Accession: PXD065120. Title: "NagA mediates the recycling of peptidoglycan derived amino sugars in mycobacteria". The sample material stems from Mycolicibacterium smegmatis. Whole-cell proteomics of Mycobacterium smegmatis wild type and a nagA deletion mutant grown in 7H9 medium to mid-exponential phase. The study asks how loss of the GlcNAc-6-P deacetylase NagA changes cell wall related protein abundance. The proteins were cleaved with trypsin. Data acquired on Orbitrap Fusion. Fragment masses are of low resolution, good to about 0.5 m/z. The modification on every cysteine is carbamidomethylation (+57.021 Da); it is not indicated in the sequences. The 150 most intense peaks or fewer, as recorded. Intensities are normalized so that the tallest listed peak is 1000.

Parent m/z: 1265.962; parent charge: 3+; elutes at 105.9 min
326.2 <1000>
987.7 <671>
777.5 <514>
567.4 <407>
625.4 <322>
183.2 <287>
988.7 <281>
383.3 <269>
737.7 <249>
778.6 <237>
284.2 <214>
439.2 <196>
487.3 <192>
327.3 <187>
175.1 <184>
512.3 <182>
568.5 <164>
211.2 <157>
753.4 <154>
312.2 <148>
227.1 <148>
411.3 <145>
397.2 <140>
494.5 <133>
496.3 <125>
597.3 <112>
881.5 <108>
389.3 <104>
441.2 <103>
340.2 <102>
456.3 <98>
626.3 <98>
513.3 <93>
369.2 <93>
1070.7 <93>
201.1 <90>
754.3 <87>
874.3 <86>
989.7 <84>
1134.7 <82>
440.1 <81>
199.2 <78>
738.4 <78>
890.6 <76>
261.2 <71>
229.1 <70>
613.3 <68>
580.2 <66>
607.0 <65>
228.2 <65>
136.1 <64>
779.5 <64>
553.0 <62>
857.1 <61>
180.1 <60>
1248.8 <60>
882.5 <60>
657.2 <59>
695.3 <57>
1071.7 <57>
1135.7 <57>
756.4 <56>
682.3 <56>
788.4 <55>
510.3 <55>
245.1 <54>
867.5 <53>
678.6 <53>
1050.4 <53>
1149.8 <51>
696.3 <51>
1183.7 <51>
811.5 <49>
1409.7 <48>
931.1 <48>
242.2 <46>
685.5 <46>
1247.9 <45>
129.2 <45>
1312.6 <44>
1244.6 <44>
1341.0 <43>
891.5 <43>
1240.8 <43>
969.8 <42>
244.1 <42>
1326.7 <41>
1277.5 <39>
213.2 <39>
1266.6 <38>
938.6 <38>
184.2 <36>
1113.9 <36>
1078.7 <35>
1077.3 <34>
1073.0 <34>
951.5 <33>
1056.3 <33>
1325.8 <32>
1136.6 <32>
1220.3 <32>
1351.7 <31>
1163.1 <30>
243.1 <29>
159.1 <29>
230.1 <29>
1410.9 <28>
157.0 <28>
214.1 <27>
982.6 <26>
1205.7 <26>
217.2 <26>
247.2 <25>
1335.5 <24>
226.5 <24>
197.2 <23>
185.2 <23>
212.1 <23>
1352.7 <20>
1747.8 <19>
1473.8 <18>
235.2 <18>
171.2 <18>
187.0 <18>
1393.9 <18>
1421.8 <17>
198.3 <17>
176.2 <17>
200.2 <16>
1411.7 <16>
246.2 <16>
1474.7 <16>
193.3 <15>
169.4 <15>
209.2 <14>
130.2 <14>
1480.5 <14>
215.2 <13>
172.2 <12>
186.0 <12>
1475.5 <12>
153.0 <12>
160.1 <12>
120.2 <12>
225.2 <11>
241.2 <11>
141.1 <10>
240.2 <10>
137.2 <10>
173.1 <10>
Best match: ADPLDLQGAGDQGLM(ox)FGYAIGDTPELM(ox)PLPIALAHR [0.99]
Chemical formula: C168H263N43O53S2; Theoretical neutral mass: 3794.8648 Da; Bond coverage: 21 of 35; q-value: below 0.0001; Source protein: S-adenosylmethionine synthase (metK, A0QWT3); Organism: Mycolicibacterium smegmatis
Fragment assignments:
y1 175.1
y2 312.2
y3 383.3
y4 496.3
y5 567.4
y7 777.5
y7^2 389.3
y8 890.6
y9 987.7
y9^2 494.5
y10 1134.7
y11 1247.9
y13^2 737.7
y16^2 874.3
y21^2 1149.8
b3 284.2
b4 397.2
b5 512.3
b6 625.4
b7 753.4
b9 881.5
b10 938.6
b14 1351.7
a2 159.1
a4 369.2
a6 597.3
imm Y 136.1
y5 M+1 568.5
b6 M+1 626.3
b7 M+1 754.3
y7 M+1 778.6
b9 M+1 882.5
y8 M+1 891.5
y9 M+1 988.7
y10 M+1 1135.7
b14 M+1 1352.7